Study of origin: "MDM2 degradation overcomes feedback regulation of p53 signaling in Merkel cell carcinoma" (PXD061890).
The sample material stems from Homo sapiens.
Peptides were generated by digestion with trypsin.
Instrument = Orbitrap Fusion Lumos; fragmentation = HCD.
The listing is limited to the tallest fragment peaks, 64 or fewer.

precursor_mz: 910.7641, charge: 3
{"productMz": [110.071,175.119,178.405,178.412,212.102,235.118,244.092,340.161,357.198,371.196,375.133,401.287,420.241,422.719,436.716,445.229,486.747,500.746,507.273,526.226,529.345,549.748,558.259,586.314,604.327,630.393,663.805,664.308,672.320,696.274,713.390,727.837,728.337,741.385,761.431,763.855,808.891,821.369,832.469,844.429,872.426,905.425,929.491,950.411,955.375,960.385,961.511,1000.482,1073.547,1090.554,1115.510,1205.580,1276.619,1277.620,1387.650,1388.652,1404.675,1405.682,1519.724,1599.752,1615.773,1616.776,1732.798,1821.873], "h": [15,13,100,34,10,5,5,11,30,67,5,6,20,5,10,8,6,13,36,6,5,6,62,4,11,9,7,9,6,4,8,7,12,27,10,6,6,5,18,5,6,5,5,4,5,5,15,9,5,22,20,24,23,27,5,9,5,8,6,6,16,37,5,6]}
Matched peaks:
- y1+, 175.119
- y3+, 401.287
- y4+, 529.345
- y5+, 630.393
- y6+, 761.431
- y7+, 832.469
- y8+, 961.511
- y9+, 1090.554
- y10+, 1205.580
- y11+, 1276.619
- y12+, 1404.675
- y14+, 1615.773
- b1+, 420.241
- b2+, 507.273
- b3+, 604.327
- b4+, 741.385
- b4++, 371.196
- b5+, 872.426
- b5++, 436.716
- b6+, 1000.482
- b6++, 500.746
- b7+, 1115.510
- b7++, 558.259
- b9++, 663.805
- b10++, 727.837
- y12-NH3+, 1387.650
- b3-H2O+, 586.314
- b7-NH3++, 549.748
- a4+, 713.390
- a5+, 844.429
- internal PN, 212.102
- internal PH, 235.118
- internal QD, 244.092
- internal PNQ, 340.161
- internal MQD, 375.133
- internal PNQAD, 526.226
- imm H, 110.071
- b9++ 13C, 664.308
- b10++ 13C, 728.337
- y11+ 13C, 1277.620
- y12+ 13C, 1405.682
Best candidate: [TMTpro]-DSPHMQDPNQADEEAMTQIIR (confident)
Modifications: a TMTpro tag on the N-terminus
Chemical formula: C106[13C]7H181N31[15N]2O41S2
Cleavages seen: 18 of 20
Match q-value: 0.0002
Protein match: Nuclear transcription factor Y subunit alpha (NFYA, P23511)